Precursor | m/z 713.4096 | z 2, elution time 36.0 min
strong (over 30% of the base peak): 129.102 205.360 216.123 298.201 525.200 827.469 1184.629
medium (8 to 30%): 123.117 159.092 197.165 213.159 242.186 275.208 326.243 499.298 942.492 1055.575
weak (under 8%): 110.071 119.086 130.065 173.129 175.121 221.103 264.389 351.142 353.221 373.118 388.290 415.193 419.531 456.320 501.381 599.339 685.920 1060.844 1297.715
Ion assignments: {"y1": 175.121, "b2": 242.186, "b3-18": 353.221, "b5": 599.339, "y8": 827.469, "y9": 942.492, "y10": 1055.575, "y11": 1184.629, "y12": 1297.715}
Peptide call: KLEIDIPQGLGSR
Reliability: 0.99
Next best: none
Modified residues: none
Elemental formula: C62H108N18O20
Monoisotopic mass: 1424.7987 Da
Precursor mass error: +4.1 ppm
Intensity explained: 20%
Protein's organism: Pyrococcus furiosus
Precursor neutral mass: 1424.805 Da
Stretches of unproven order: I6-S12

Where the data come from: The sample was sourced from Pyrococcus furiosus. Sample details: strain: HisOnly; material: His-tag affinity eluate from cell lysate; genotype: plasmid expressing 6xHis-tag only; treatment: pulldown bait: His-tag only (control); time: 12 hours growth; medium: half-strength SME with yeast extract, peptone, pyruvate; setting: 95 °C, anaerobic. The sample was digested using trypsin. These spectra were measured on Q Exactive HF.